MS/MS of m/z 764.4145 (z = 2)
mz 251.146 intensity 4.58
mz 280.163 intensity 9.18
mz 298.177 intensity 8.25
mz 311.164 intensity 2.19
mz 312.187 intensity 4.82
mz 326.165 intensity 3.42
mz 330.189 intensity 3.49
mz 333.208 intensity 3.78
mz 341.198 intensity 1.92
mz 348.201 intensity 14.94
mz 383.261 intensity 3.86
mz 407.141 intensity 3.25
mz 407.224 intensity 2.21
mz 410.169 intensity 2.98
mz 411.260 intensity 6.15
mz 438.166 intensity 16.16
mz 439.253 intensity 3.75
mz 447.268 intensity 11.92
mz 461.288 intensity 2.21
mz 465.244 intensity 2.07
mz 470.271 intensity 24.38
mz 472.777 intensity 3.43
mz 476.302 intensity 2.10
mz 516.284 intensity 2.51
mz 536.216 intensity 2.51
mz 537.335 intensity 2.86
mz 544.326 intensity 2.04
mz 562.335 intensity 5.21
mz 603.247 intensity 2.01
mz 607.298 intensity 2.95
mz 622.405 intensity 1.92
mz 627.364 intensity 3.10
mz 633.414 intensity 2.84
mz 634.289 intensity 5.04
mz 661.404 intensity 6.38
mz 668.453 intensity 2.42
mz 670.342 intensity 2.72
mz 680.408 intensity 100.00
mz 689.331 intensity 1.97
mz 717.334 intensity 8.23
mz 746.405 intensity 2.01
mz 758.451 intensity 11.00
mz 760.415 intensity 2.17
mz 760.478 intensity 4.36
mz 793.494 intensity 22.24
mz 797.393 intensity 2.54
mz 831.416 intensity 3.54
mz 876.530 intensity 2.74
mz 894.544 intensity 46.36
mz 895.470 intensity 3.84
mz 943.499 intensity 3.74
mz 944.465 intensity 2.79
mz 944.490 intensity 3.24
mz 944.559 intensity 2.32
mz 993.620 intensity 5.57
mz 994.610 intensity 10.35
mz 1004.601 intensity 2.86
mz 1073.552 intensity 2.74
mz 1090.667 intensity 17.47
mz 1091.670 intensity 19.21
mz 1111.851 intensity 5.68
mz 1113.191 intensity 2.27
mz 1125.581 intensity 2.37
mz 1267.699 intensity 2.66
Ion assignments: PVT-H2O internal 280.163, PVT internal 298.177, y3 333.208, PLH internal 348.201, a3 410.169, PVTI internal 411.260, b3 438.166, y8-NH3++ 439.253, IPLH internal 461.288, y4 470.271, y11++ 627.364, b5 634.289, y6 680.408, b6-H2O 717.334, y7 793.494, y8-H2O 876.530, y8 894.544, y9 993.620, y10 1090.667, y10 M+1 1091.670
Proposed sequence: (-17.03)-QYYPVTIPLHVSK (99%)
Chemical formula: C74H110N16O19; Precursor error: +0.7 ppm; Intensity explained: 67%; Bond coverage: 8 of 12; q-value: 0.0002; From protein: Raftlin (RFTN1, Q14699); Location: 294-306; Precursor neutral mass: 1526.814 Da; Order taken from the database: Q1-Y2, P8-L9, V11-K13

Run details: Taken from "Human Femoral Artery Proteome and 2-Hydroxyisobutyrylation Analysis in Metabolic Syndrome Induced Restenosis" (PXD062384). The sample was prepared from Homo sapiens. Digest: trypsin. MS instrument: timsTOF Pro. The software merged each recognised isotope cluster into one peak at charge 1.